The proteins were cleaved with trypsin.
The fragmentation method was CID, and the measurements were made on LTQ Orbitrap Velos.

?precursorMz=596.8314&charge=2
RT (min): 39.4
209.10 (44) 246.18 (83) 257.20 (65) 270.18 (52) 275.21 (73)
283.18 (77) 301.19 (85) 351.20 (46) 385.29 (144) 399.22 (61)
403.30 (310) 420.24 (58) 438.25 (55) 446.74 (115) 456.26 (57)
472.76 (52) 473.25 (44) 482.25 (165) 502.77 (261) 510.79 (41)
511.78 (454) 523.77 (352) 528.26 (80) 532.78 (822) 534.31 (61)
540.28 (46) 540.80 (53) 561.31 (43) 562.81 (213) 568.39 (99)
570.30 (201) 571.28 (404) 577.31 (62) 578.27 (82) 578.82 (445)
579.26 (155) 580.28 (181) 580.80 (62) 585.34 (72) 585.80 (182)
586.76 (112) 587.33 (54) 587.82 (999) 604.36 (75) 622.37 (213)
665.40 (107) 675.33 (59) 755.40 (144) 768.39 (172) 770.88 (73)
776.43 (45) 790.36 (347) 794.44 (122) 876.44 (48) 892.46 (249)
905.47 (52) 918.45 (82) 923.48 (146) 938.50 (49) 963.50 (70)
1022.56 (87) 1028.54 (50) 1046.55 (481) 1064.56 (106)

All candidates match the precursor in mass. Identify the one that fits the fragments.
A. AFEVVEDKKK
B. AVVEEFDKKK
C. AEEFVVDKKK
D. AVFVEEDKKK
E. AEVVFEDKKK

Answer: B (AVVEEFDKKK).

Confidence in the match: confident, 99%
Peak annotations:
ion	m/z
y2	275.21
y3	403.30
y5	665.40
y6	794.44
y7	923.48
y8	1022.56
y8 2+	511.78
y9 2+	561.31
b3	270.18
b4	399.22
b5	528.26
b6	675.33
b7	790.36
b8	918.45
b9	1046.55
b9 2+	523.77
y2-H2O	257.20
y3-H2O	385.29
y6-H2O	776.43
y7-H2O	905.47
y8-H2O 2+	502.77
b9-H2O	1028.54
precursor-H2O 2+	587.82